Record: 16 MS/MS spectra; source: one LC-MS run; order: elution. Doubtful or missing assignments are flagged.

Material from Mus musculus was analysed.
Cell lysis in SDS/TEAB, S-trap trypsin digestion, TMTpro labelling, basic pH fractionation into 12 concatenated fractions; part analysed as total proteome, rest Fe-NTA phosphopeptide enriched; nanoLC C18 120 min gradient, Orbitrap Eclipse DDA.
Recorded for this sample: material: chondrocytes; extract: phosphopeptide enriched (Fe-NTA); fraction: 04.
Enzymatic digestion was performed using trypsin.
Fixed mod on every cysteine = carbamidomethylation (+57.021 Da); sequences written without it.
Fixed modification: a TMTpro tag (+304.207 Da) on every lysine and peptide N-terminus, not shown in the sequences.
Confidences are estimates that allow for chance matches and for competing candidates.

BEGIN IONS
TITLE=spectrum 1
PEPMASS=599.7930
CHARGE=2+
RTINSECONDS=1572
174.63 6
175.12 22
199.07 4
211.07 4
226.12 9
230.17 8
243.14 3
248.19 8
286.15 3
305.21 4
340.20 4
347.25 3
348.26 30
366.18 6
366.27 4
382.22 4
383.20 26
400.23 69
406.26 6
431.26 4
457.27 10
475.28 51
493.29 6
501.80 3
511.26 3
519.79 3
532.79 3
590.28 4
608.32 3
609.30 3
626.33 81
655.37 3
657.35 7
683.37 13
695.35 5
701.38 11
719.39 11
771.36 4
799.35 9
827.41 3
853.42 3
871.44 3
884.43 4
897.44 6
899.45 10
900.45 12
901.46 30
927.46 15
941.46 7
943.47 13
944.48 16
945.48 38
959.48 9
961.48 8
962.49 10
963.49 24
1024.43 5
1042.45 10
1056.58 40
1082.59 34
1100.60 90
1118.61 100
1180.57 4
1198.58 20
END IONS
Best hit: TS[+79.9663]PEPQR
ID confidence: 0.98
Modified residues: phosphorylation on S2; Molecular formula: C41[13C]7H81N12[15N]2O19P; Theoretical neutral mass: 1197.5716 Da; Protein: Large proline-rich protein BAG6 (Bag6, Q9Z1R2); Order not shown by the fragments: P3-E4, P5-Q6
Matched peaks:
mz,ion
175.12,y1+
286.15,y2-NH3+
305.21,intact tag
382.22,y3-H2O+
383.20,y3-NH3+
400.23,y3+
406.26,b1+
475.28,b2-H3PO4+
511.26,y4-H2O+
608.32,y5-H2O+
609.30,y5-NH3+
626.33,y5+
695.35,y6-H3PO4+
701.38,b4-H3PO4+
771.36,a4+
799.35,b4+
1198.58,p+

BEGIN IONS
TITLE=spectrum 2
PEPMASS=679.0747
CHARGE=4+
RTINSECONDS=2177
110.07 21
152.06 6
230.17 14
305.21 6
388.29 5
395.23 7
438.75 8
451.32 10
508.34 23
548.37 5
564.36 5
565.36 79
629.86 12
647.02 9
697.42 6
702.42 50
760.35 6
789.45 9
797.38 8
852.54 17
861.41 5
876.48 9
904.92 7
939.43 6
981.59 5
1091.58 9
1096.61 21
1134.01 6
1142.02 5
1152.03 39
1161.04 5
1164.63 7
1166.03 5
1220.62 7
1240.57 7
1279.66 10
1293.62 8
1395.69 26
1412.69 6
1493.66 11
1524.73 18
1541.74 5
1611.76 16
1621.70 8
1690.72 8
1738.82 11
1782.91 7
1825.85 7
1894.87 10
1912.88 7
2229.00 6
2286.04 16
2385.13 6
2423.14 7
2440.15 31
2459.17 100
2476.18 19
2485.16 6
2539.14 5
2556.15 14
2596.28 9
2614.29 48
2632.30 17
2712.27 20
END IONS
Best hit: KDEDS[+79.9663]DDESQSSHGGK
ID confidence: 0.99
Modified residues: phosphorylation on S5; Molecular formula: C89[13C]21H177N24[15N]6O46P; Theoretical neutral mass: 2712.2697 Da; Protein: E3 UFM1-protein ligase 1 (Ufl1, Q8CCJ3); Order not shown by the fragments: K1-D2, S5-D7, S9-Q10
Matched peaks:
mz,ion
110.07,imm(H)
305.21,intact tag
395.23,y5++
438.75,y6++
451.32,y1+
508.34,y2+
565.36,y3+
702.42,y4+
760.35,y12-H3PO4++
789.45,y5+
852.54,b2+
876.48,y6+
981.59,b3+
1091.58,y8+
1096.61,b4+
1220.62,y9+
1395.69,b7-H3PO4+
1493.66,b7+
1524.73,b8-H3PO4+
1611.76,b9-H3PO4+

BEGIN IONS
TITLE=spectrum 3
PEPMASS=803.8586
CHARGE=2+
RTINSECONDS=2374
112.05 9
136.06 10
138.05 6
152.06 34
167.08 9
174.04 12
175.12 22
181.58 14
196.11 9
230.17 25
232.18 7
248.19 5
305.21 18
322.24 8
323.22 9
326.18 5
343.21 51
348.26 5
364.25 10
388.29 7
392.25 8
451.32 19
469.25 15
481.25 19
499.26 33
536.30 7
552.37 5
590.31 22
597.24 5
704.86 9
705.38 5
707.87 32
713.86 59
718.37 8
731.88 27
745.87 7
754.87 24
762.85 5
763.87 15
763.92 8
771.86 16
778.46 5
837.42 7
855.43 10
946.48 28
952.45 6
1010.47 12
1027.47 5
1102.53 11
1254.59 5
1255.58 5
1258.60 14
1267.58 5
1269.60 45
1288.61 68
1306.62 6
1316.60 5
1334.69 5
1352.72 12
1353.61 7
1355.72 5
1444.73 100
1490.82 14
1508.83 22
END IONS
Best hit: SM[+15.9949]DQLDSS[+79.9663]PAR
ID confidence: 0.85
Also possible: SM[+15.9949]DQLDS[+79.9663]SPAR (prob. 0.15)
Modified residues: oxidation on M2 and phosphorylation on S8; Molecular formula: C55[13C]7H105N16[15N]2O27PS; Theoretical neutral mass: 1605.7030 Da; Protein: Kinetochore-associated protein DSN1 homolog (Dsn1, Q9CYC5); Order not shown by the fragments: M2-D6, S7-S8, P9-A10
Matched peaks (top candidate):
mz,ion
175.12,y1+
305.21,intact tag
326.18,y3-NH3+
343.21,y3+
364.25,a1+
392.25,b1+
499.26,y5-H3PO4+
590.31,b3-CH4SO+
597.24,y5+
718.37,b4-CH4SO+
754.87,p-H3PO4++
771.86,p-CH4SO++
855.43,y8-H3PO4+
946.48,b6-CH4SO+
1010.47,b6+

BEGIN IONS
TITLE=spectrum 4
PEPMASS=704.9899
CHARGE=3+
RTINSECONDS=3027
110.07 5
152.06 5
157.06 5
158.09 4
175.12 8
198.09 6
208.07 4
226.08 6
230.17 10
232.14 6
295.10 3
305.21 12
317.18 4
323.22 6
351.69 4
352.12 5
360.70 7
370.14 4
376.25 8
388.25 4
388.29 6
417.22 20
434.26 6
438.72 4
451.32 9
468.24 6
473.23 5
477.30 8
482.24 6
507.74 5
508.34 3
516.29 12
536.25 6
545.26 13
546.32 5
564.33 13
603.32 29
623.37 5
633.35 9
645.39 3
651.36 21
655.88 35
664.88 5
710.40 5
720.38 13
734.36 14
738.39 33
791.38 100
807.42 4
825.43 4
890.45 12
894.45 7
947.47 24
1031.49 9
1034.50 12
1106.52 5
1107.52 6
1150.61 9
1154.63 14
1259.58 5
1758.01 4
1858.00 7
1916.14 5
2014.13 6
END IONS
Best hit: ATSSSSS[+79.9663]SSGVGMSVGQGR
ID confidence: 0.55
Also possible: ATSSSSSS[+79.9663]SGVGMSVGQGR (prob. 0.35)
Protein: Lamin-B2 (Lmnb2, P21619)
Matched peaks (top candidate):
mz,ion
158.09,y1-NH3+
175.12,y1+
232.14,y2+
305.21,intact tag
376.25,b1+
417.22,y4+
477.30,b2+
516.29,y5+
546.32,b3-H2O+
564.33,b3+
603.32,y6+
623.37,a4+
633.35,b4-H2O+
651.36,b4+
710.40,a5+
720.38,b5-H2O+
734.36,y7+
738.39,b5+
791.38,y8+
807.42,b6-H2O+
825.43,b6+
890.45,y9+
894.45,b7-H3PO4+
947.47,y10+
1034.50,y11+

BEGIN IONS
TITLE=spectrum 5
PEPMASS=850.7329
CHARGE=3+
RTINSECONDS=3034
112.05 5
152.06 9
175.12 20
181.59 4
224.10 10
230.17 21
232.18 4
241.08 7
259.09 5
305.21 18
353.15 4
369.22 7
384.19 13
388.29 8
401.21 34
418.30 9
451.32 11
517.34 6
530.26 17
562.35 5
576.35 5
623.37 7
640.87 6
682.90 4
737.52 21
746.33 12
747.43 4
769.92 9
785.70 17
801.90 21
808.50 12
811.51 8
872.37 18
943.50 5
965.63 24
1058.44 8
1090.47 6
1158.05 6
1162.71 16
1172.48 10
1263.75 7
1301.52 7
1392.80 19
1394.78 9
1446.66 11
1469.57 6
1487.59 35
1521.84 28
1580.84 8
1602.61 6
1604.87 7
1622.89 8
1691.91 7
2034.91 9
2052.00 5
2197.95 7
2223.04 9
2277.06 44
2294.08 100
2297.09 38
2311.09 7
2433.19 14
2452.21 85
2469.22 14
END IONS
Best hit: LKDGEENGEGS[+79.9663]SEEPER
ID confidence: 0.95
Modified residues: phosphorylation on S11; Molecular formula: C89[13C]14H167N24[15N]4O44P; Theoretical neutral mass: 2549.1780 Da; Protein: snRNA-activating protein complex subunit 1 (Snapc1, Q8K0S9); Order not shown by the fragments: K2-D3, G4-E5, G8-E9, G10-S11, S12-E13, P15-E16
Matched peaks:
mz,ion
175.12,y1+
305.21,intact tag
384.19,y3-NH3+
401.21,y3+
418.30,b1+
530.26,y4+
576.35,b5++
640.87,b6++
746.33,y6+
872.37,y8-H3PO4+
965.63,b3+
1058.44,y10-H3PO4+
1172.48,y11-H3PO4+
1301.52,y12-H3PO4+
1394.78,b7+
1487.59,y14-H3PO4+
1580.84,b9+
1602.61,y15-H3PO4+
2034.91,y16-H3PO4+
2052.00,b14-H3PO4+

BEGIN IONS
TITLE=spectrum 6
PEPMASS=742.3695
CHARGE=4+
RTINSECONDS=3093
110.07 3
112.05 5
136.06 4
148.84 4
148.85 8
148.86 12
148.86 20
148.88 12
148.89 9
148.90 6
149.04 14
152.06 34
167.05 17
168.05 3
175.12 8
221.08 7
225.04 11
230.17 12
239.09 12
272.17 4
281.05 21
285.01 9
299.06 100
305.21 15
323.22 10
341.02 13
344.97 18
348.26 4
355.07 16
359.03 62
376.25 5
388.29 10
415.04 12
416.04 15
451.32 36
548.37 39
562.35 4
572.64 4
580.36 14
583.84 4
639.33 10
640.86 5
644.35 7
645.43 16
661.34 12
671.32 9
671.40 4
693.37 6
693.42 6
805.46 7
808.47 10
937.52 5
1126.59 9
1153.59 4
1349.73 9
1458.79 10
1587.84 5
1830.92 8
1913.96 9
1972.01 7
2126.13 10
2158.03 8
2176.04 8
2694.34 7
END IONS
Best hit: KQGEDNS[+79.9663]HTQDTEDLEK
ID confidence: 0.65
Also possible: KQGEDNSHT[+79.9663]QDTEDLEK (prob. 0.20)
Protein: Protein LYRIC (Mtdh, Q80WJ7)
Matched peaks (top candidate):
mz,ion
110.07,imm(H)
305.21,intact tag
451.32,y1+
562.35,y2-H2O+
580.36,y2+
583.84,b5++
640.86,b6++
808.47,y4+
937.52,y5+
1153.59,y7+
1349.73,b7-H3PO4+
1587.84,b9-H3PO4+
1830.92,b11-H3PO4+
2176.04,b14-H3PO4+

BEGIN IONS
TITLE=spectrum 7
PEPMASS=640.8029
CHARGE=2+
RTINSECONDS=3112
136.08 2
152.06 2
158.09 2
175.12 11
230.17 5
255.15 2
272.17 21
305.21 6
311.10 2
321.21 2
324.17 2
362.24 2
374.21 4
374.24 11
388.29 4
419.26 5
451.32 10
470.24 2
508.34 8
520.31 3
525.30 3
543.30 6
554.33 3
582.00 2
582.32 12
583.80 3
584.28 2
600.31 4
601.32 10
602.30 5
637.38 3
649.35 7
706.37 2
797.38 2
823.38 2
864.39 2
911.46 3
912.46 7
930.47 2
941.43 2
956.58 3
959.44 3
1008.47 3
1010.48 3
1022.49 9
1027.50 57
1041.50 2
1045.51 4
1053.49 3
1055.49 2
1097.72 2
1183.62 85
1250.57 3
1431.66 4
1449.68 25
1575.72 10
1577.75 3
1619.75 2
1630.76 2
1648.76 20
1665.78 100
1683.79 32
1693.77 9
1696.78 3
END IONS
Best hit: NYPYS[+79.9663]PR
ID confidence: 0.90
Modified residues: phosphorylation on S5; Molecular formula: C49[13C]7H83N12[15N]2O18P; Theoretical neutral mass: 1279.5923 Da; Protein: BRISC and BRCA1-A complex member 2 (Babam2, Q8K3W0); Order not shown by the fragments: P3-S5
Matched peaks:
mz,ion
136.08,imm(Y)
158.09,y1-NH3+
175.12,y1+
255.15,y2-NH3+
272.17,y2+
305.21,intact tag
419.26,b1+
554.33,a2+
582.32,b2+
601.32,y5-H3PO4+
911.46,b5-H3PO4+

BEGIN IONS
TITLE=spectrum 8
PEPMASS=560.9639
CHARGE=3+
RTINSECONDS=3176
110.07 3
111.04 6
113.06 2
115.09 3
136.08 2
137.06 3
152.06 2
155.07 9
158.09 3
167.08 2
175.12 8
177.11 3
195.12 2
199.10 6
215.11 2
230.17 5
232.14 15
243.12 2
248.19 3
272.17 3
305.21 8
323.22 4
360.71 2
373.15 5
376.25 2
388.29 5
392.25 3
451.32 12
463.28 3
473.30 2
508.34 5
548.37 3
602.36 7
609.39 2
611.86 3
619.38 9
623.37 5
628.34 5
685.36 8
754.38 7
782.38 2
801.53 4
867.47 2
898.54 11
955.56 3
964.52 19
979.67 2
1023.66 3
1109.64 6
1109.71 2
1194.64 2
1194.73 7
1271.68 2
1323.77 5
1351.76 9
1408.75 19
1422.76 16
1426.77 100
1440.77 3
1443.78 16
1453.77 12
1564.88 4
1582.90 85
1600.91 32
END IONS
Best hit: SARPLS[+79.9663]GPGIEGR
ID confidence: 0.99
Modified residues: phosphorylation on S6; Molecular formula: C62[13C]7H119N20[15N]2O24P; Theoretical neutral mass: 1679.8681 Da; Protein: Rho guanine nucleotide exchange factor 17 (Arhgef17, Q80U35); Order not shown by the fragments: P4-S6, P8-E11
Matched peaks:
mz,ion
158.09,y1-NH3+
175.12,y1+
215.11,y2-NH3+
232.14,y2+
305.21,intact tag
392.25,b1+
463.28,b2+
602.36,b3-NH3+
611.86,b10-H3PO4++
619.38,b3+
628.34,y6+
685.36,y7+
754.38,y8-H3PO4+
867.47,y9-H3PO4+
898.54,b6-H3PO4+
955.56,b7-H3PO4+
964.52,y10-H3PO4+
1109.64,b9-H3PO4+
1351.76,b11-H3PO4+

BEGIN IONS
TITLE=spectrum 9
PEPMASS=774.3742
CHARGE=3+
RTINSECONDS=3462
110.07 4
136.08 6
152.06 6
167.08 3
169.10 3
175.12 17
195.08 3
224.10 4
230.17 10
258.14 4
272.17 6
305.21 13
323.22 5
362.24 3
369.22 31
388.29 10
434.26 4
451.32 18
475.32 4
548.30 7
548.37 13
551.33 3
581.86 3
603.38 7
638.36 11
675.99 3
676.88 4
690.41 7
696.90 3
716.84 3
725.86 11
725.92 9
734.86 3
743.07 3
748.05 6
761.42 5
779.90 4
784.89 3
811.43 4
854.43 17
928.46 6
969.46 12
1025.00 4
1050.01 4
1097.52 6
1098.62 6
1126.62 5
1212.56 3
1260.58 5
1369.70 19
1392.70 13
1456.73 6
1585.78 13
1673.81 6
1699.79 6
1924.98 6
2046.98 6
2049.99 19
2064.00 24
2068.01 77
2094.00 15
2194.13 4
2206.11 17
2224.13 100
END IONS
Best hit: RLSQSSYQDSESLS[+79.9663]PPR
ID confidence: 0.95
Modified residues: phosphorylation on S14; Molecular formula: C88[13C]7H155N26[15N]2O37P; Theoretical neutral mass: 2320.1021 Da; Protein: Lamina-associated polypeptide 2, isoforms alpha/zeta (Tmpo, Q61033); Order not shown by the fragments: R1-Y7, Q8-D9, S12-S14
Matched peaks:
mz,ion
136.08,imm(Y)
175.12,y1+
272.17,y2+
305.21,intact tag
369.22,y3+
551.33,y5-H3PO4+
638.36,y6-H3PO4+
854.43,y8-H3PO4+
969.46,y9-H3PO4+
1097.52,y10-H3PO4+
1098.62,a7+
1126.62,b7+
1260.58,y11-H3PO4+
1369.70,b9+
1456.73,b10+
1585.78,b11+

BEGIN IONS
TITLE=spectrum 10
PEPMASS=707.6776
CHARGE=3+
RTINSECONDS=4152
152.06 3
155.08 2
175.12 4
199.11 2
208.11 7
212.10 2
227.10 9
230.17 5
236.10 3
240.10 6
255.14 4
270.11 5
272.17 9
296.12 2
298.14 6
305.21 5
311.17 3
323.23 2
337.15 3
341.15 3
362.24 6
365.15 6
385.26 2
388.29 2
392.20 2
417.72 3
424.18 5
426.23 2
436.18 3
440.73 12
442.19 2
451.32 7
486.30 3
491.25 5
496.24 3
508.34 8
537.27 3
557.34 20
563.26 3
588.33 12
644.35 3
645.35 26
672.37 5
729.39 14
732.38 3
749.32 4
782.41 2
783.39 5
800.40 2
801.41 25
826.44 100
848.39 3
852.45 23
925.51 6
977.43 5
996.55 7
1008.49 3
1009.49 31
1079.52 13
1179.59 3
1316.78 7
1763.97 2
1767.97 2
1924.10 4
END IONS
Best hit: GPEGSS[+79.9663]PEAVPGDATIPR
ID confidence: 0.98
Modified residues: phosphorylation on S6; Molecular formula: C81[13C]7H143N22[15N]2O34P; Theoretical neutral mass: 2120.0112 Da; Protein: Polyamine-modulated factor 1 (Pmf1, Q9CPV5); Order not shown by the fragments: P2-E3, S6-E8
Matched peaks:
mz,ion
155.08,internal-PG
175.12,y1+
199.11,internal-PE-CO
227.10,internal-PE
255.14,y2-NH3+
270.11,internal-PGD
272.17,y2+
298.14,internal-PEA
305.21,intact tag
341.15,internal-PGDA
362.24,b1+
385.26,y3+
442.19,internal-PGDAT
486.30,y4+
557.34,y5+
588.33,b3+
645.35,b4+
672.37,y6+
729.39,y7+
732.38,b5+
801.41,b6-H3PO4+
826.44,y8+
925.51,y9+
996.55,y10+

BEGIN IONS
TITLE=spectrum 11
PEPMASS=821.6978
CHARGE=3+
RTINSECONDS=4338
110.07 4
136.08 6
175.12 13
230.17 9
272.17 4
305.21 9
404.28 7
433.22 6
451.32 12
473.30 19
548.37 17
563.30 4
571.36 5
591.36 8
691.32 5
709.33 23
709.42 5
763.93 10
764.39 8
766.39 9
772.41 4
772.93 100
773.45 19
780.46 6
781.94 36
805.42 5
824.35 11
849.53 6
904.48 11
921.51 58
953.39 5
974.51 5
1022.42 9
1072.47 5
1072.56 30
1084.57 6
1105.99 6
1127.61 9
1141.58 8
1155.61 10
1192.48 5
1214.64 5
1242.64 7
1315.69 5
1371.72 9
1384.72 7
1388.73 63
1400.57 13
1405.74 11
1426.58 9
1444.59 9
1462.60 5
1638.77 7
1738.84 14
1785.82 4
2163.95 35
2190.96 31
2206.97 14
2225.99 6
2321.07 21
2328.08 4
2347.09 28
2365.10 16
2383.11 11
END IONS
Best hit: RFPTDYASTS[+79.9663]EDEFGSNR
ID confidence: 0.80
Also possible: RFPTDYAST[+79.9663]SEDEFGSNR (prob. 0.15)
Protein: Centrosomal protein of 170 kDa (Cep170, Q6A065)
Matched peaks (top candidate):
mz,ion
136.08,imm(Y)
175.12,y1+
305.21,intact tag
433.22,y4+
591.36,b2-NH3+
691.32,y6-H2O+
709.33,y6+
824.35,y7+
904.48,b5-NH3+
921.51,b5+
953.39,y8+
1022.42,y9-H3PO4+
1084.57,b6+
1127.61,a7+
1155.61,b7+
1214.64,a8+
1242.64,b8+
1444.59,y13-H3PO4+
1785.82,b13-H3PO4+

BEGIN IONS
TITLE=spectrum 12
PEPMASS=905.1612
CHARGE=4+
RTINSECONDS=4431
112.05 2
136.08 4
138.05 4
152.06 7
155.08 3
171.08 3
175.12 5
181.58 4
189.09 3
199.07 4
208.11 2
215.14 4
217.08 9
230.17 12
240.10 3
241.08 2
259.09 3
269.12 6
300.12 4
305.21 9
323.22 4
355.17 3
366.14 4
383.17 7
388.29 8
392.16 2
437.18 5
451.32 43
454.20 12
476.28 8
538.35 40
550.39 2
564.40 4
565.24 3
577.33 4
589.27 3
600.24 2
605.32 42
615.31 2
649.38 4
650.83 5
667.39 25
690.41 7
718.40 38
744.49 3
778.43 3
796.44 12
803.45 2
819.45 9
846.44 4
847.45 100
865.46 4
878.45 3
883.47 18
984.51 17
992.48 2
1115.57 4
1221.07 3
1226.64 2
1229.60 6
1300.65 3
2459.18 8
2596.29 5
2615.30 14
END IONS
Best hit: GNEIEPGNNAYGS[+79.9663]QSDTDASELTSEESK
ID confidence: 0.30
Also possible: GNEIEPGNNAYGSQS[+79.9663]DTDASELTSEESK (prob. 0.25); GNEIEPGNNAYGSQSDTDAS[+79.9663]ELTSEESK (prob. 0.25); GNEIEPGNNAYGSQSDT[+79.9663]DASELTSEESK (prob. 0.15)
Protein: ATP-dependent translocase ABCB1 (Abcb1b, P06795)
Matched peaks (top candidate):
mz,ion
136.08,imm(Y)
155.08,internal-PG
171.08,internal-TS-H2O
189.09,internal-TS
199.07,internal-DT-H2O
215.14,internal-LT
217.08,internal-DT
241.08,internal-EE-H2O
259.09,internal-EE
269.12,internal-PGN
305.21,intact tag
383.17,internal-PGNN
451.32,y1+
454.20,internal-PGNNA
476.28,b2+
538.35,y2+
577.33,a3+
605.32,b3+
649.38,y3-H2O+
667.39,y3+
690.41,a4+
718.40,b4+
778.43,y4-H2O+
796.44,y4+
819.45,a5+
847.45,b5+
865.46,y5-H2O+
883.47,y5+
984.51,y6+
1115.57,b8+
1226.64,y8+
1229.60,b9+
1300.65,b10+

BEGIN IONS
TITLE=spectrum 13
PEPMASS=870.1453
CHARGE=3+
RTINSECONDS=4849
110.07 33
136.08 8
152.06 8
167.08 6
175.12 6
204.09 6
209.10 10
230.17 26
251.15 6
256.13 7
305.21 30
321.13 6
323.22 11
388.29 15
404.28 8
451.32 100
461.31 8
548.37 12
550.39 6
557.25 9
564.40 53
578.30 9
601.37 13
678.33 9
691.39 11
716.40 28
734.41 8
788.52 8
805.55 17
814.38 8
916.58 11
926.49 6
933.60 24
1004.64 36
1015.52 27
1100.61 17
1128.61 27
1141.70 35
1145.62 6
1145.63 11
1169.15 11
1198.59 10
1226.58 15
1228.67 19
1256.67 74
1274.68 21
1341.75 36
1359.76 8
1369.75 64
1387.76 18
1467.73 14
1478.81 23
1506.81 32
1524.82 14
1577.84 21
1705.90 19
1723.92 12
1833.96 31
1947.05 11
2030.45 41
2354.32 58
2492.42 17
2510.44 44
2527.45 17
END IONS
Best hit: RAS[+79.9663]DGGANIQLHAQQLLK
ID confidence: 0.99
Modified residues: phosphorylation on S3; Molecular formula: C97[13C]14H189N30[15N]4O35P; Theoretical neutral mass: 2607.4143 Da; Protein: Serine/threonine-protein kinase SIK3 (Sik3, Q6P4S6); Order not shown by the fragments: A2-D4, G5-N8, Q10-L11, Q15-L16
Matched peaks:
mz,ion
110.07,imm(H)
209.10,internal-HA
251.15,internal-LH
305.21,intact tag
451.32,y1+
461.31,b1+
557.25,b8++
564.40,y2+
601.37,b3-H3PO4+
716.40,b4-H3PO4+
788.52,y4-NH3+
805.55,y4+
814.38,b4+
916.58,y5-NH3+
933.60,y5+
1004.64,y6+
1015.52,b8-H3PO4+
1128.61,b9-H3PO4+
1141.70,y7+
1198.59,a9+
1226.58,b9+
1256.67,b10-H3PO4+
1369.75,b11-H3PO4+
1467.73,b11+
1506.81,b12-H3PO4+
1577.84,b13-H3PO4+
1705.90,b14-H3PO4+
1833.96,b15-H3PO4+
1947.05,b16-H3PO4+

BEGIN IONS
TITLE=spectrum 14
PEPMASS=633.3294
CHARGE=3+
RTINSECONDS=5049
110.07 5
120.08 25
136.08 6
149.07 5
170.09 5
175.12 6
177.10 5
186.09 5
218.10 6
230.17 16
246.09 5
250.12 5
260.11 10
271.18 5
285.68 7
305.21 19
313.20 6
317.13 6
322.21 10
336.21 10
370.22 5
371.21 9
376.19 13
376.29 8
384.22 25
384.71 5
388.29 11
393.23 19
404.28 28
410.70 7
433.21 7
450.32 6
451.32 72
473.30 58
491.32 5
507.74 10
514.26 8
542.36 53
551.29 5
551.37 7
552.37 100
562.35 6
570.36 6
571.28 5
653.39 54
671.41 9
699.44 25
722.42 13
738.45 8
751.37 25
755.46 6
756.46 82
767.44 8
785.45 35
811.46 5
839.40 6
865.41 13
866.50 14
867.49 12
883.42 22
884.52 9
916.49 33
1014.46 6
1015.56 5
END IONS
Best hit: VS[+79.9663]PTNMQGFTK
ID confidence: 0.99
Modified residues: phosphorylation on S2; Molecular formula: C68[13C]14H135N16[15N]4O26PS; Theoretical neutral mass: 1896.9666 Da; Protein: Histone deacetylase 3 (Hdac3, O88895); Order not shown by the fragments: P3-N5
Matched peaks:
mz,ion
120.08,imm(F)
186.09,internal-QG
218.10,internal-NM-CO
246.09,internal-NM
260.11,internal-MQ
305.21,intact tag
317.13,internal-MQG
376.29,a1+
404.28,b1+
451.32,y1+
473.30,b2-H3PO4+
552.37,y2+
570.36,b3-H3PO4+
571.28,b2+
671.41,b4-H3PO4+
699.44,y3+
738.45,y4-H2O+
751.37,b4-H2O+
756.46,y4+
785.45,b5-H3PO4+
865.41,b5-H2O+
866.50,y5-H2O+
867.49,y5-NH3+
883.42,b5+
884.52,y5+
916.49,b6-H3PO4+
1014.46,b6+
1015.56,y6+

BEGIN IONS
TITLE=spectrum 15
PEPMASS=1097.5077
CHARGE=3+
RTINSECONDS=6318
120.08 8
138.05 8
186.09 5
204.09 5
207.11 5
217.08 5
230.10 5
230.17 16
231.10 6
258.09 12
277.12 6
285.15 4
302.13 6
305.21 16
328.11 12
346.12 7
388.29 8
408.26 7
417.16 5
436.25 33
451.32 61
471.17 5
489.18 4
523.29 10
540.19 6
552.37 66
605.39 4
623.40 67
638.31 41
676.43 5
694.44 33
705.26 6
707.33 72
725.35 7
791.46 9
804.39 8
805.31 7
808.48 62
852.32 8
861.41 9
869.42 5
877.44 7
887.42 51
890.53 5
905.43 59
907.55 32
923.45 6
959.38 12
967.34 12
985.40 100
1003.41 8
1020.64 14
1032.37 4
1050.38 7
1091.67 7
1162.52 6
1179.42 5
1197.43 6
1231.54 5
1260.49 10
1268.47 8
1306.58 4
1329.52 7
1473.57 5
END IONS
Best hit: MSDS[+79.9663]PTPCSGSSFEDTEALVNAATK
ID confidence: 0.95
Modified residues: phosphorylation on S4; Molecular formula: C122[13C]14H219N30[15N]4O53PS2; Theoretical neutral mass: 3289.5017 Da; Protein: Transforming acidic coiled-coil-containing protein 2 (Tacc2, Q9JJG0); Order not shown by the fragments: P5-T6, P7-C8, S9-E17
Matched peaks:
mz,ion
120.08,imm(F)
186.09,internal-NA
217.08,internal-DT
230.10,internal-PC-CO
231.10,internal-TE
258.09,internal-PC
277.12,internal-FE
285.15,internal-VNA
302.13,internal-TEA
305.21,intact tag
328.11,internal-EDT-H2O
346.12,internal-EDT
408.26,a1+
417.16,internal-DTEA
436.25,b1+
451.32,y1+
489.18,internal-PCSGS
523.29,b2+
552.37,y2+
605.39,y3-H2O+
623.40,y3+
638.31,b3+
676.43,y4-H2O+
694.44,y4+
707.33,b4-H3PO4+
791.46,y5-NH3+
804.39,b5-H3PO4+
805.31,b4+
808.48,y5+
890.53,y6-NH3+
905.43,b6-H3PO4+
907.55,y6+
985.40,b6-H2O+
1003.41,b6+
1020.64,y7+
1091.67,y8+
1162.52,b8-H3PO4+
1260.49,b8+
1306.58,b10-H3PO4+
1329.52,b9-H2O+
1473.57,b11-H2O+

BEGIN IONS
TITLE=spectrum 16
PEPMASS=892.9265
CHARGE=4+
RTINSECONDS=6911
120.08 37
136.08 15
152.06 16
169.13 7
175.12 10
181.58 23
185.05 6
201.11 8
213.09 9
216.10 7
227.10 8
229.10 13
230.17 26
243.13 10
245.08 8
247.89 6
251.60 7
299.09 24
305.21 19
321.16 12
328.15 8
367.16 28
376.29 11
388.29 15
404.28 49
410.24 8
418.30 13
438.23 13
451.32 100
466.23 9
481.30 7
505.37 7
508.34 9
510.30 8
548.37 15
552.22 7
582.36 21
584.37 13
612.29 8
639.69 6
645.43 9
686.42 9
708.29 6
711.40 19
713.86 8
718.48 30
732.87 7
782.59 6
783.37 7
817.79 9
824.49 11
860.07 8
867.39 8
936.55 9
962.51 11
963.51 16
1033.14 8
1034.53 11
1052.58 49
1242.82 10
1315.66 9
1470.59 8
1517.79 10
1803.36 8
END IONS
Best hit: VPT[+79.9663]PS[+79.9663]SVTSAETSSQQPGPDVPMLEMK
ID confidence: 0.35
Also possible: VPT[+79.9663]PSS[+79.9663]VTSAETSSQQPGPDVPMLEMK (prob. 0.30); VPT[+79.9663]PSSVTS[+79.9663]AETSSQQPGPDVPMLEMK (prob. 0.05)
Matched peaks (top candidate):
mz,ion
305.21,intact tag
367.16,internal-PGPD
376.29,a1+
404.28,b1+
451.32,y1+
466.23,internal-PGPDV
582.36,y2+
584.37,b3-H3PO4+
711.40,y3+
824.49,y4+
1034.53,b7-H3PO4+
1052.58,y6+
1517.79,y11+